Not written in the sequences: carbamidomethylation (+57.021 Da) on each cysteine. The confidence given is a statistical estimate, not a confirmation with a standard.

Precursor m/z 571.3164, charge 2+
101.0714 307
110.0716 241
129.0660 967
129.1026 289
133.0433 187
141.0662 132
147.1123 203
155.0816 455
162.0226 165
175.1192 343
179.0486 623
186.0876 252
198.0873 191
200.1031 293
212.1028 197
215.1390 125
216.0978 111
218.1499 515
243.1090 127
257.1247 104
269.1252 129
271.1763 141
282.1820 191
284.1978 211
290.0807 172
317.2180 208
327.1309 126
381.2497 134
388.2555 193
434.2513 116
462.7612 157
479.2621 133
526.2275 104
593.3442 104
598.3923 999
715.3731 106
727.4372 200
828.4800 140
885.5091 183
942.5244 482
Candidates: {"AGAGGTEPLAVAK": "99%"}
Modifications: none
Calculated mass: 1140.6139 Da
Precursor error: +3.8 ppm
Explained intensity: 66%
Bond coverage: 10 of 12
Taxon: Chlamydomonas reinhardtii
Observed mass: 1140.618 Da
Assigned peaks: a(2) (101.0714), b(2) (129.0660), y(1)-H2O (129.1026), y(1) (147.1123), int. GAG (186.0876), int. GGT-H2O (198.0873), b(3) (200.1031), int. GGT (216.0978), y(2) (218.1499), int. GAGG (243.1090), b(4) (257.1247), int. PLA (282.1820), int. LAV (284.1978), y(3) (317.2180), int. PLAV (381.2497), y(4) (388.2555), y(9)-H2O++ (434.2513), y(10)-H2O++ (462.7612), b(7)-H2O (526.2275), y(6) (598.3923), y(7) (727.4372), y(8) (828.4800), y(9) (885.5091), y(10) (942.5244)

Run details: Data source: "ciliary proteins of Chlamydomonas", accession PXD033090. The specimen is from Chlamydomonas reinhardtii. The sample: strain: 21gr (CC-1690, mt+); genotype: wild type; material: cilia. Protease used: trypsin. The mass spectrometer used was Q Exactive HF, with HCD as the fragmentation method.